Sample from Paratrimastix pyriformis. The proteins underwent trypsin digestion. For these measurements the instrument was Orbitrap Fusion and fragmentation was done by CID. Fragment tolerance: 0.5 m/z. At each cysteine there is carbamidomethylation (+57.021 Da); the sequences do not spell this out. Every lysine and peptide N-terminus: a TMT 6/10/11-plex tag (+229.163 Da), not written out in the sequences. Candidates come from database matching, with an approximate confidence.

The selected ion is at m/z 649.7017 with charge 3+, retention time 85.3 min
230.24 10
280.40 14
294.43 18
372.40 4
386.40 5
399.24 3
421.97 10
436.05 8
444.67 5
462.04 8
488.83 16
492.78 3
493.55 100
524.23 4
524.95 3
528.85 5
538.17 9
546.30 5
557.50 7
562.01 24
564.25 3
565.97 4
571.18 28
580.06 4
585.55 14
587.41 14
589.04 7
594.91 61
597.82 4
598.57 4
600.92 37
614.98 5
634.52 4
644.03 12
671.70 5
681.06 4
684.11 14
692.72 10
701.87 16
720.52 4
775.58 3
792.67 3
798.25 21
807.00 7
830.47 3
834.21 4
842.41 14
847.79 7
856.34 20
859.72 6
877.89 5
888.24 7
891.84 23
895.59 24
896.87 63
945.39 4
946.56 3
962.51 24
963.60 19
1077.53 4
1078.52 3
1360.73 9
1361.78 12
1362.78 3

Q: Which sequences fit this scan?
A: KPSVDQNRPMVAF, 0.99

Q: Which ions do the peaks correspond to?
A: 294.43 (b1^2+) | 386.40 (b3^2+) | 436.05 (b4^2+) | 493.55 (b5^2+) | 538.17 (b10^3+) | 546.30 (y5-H2O) | 557.50 (b6^2+) | 564.25 (y5) | 571.18 (b11^3+) | 587.41 (b1) | 594.91 (b12^3+) | 644.03 (prec-H2O^3+) | 681.06 (y12^2+) | 692.72 (b8^2+) | 720.52 (y6) | 856.34 (b11^2+) | 891.84 (b12^2+) | 962.51 (y8) | 1077.53 (y9) | 1360.73 (y12)

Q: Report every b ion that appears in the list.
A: b1, b3, b4, b5, b6, b8, b10, b11 and b12.

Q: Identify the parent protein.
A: RING-type domain-containing protein (PAPYR_6404, A0ABQ8UFE7), residues 697 to 709.